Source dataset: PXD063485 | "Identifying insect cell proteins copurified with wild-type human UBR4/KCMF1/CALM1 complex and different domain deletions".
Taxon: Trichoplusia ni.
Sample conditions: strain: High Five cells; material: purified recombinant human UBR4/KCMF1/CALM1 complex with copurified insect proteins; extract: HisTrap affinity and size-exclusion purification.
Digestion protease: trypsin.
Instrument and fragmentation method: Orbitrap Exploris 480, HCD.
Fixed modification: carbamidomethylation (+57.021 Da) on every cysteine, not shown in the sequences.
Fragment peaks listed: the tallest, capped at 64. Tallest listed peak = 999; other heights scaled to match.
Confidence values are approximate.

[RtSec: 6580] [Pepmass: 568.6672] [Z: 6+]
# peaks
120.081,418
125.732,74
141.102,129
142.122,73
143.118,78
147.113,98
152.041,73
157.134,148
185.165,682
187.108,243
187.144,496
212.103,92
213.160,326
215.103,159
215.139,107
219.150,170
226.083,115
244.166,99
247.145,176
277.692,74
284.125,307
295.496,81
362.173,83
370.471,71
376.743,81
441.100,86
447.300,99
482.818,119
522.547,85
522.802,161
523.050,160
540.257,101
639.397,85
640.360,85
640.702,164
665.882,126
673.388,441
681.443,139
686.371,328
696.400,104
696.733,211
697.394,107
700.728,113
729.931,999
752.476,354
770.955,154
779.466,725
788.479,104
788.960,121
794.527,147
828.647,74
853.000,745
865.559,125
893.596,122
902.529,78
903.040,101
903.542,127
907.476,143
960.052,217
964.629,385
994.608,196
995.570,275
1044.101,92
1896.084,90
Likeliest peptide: LVLAARAVVAIENPADVFVISSRPFGQRAVLK (very likely, 90%)
Molecular formula: C156H260N44O41
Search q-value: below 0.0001
Protein match: Small ribosomal subunit protein uS2 (LOC113492011, A0A7E5V9W6)
Location: 58-89
Protein's organism: Trichoplusia ni
Matched peaks: 120.081: immonium F, 147.113: y1, 185.165: a2, 187.108: int. DV-28, 212.103: int. NP, 213.160: b2, 215.103: int. DV, 219.150: int. VF-28, 247.145: int. VF, 284.125: int. PAD, 362.173: int. DVF, 447.300: b9^2+, 482.818: b10^2+, 640.360: y17^3+, 673.388: y12^2+, 696.400: y19^3+, 696.733: y19^3+ M+1, 729.931: y13^2+, 770.955: y14-17^2+, 779.466: y14^2+, 794.527: b8, 853.000: y15^2+, 893.596: b9, 902.529: y16^2+, 960.052: y17^2+, 964.629: b10, 995.570: y18^2+, 1044.101: y19^2+